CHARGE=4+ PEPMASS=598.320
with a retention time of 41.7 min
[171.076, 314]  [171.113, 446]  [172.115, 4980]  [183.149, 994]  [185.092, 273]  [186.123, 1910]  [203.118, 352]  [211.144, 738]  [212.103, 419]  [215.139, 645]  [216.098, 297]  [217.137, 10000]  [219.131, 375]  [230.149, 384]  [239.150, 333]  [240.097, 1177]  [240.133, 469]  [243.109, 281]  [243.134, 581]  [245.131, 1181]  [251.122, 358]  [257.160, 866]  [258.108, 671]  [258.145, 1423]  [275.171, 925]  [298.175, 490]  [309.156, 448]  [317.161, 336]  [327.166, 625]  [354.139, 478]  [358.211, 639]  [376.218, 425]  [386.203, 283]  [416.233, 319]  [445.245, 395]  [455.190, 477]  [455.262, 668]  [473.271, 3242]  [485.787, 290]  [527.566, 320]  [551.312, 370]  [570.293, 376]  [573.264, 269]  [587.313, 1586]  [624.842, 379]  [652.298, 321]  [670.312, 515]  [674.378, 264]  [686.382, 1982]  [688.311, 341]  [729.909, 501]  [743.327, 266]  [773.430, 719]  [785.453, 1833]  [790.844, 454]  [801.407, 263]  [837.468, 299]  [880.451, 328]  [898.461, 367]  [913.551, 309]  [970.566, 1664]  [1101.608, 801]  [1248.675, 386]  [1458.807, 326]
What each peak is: [(275.17, "y2+"), (376.22, "y3+"), (473.27, "y4+"), (587.31, "y5+"), (686.38, "y6+"), (785.45, "y7+"), (913.55, "y8+"), (970.57, "y9+"), (485.79, "y9++"), (1101.61, "y10+"), (551.31, "y10++"), (1248.68, "y11+"), (624.84, "y11++"), (1458.81, "y13+"), (729.91, "y13++"), (773.43, "y14++"), (837.47, "y15++"), (245.13, "b2+"), (257.16, "y2-H2O+"), (258.15, "y2-NH3+"), (358.21, "y3-H2O+"), (455.26, "y4-H2O+"), (570.29, "y5-NH3+"), (217.14, "a2+"), (183.15, "int(PL-CO)"), (185.09, "int(SP)"), (186.12, "int(GK)"), (211.14, "int(PL)"), (212.10, "int(NP)"), (215.14, "int(IE-CO)"), (216.10, "int(NT)"), (230.15, "int(TK)"), (240.10, "int(EQ-H2O)"), (243.11, "int(QN)"), (243.13, "int(IE)"), (258.11, "int(EQ)"), (298.18, "int(SPL)"), (309.16, "int(PTQ-H2O)"), (317.16, "int(MGK)"), (327.17, "int(PTQ)"), (416.23, "int(MGKV)"), (445.25, "int(SPLF)")]
Candidate peptides:
* MIEQNTKSPLFMGKVVNPTQK: near certain, 99%
Molecular formula: C105H176N28O31S2
Calculated mass: 2389.2498 Da
Share of listed intensity explained: 77%
Bond coverage: 14 of 20
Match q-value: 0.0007
From protein: Alpha-1-antitrypsin (SERPINA1, P01009)
Species: Homo sapiens

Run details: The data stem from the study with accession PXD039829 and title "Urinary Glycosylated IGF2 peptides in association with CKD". The sample material stems from Homo sapiens. Sample preparation did not include digestion with a protease.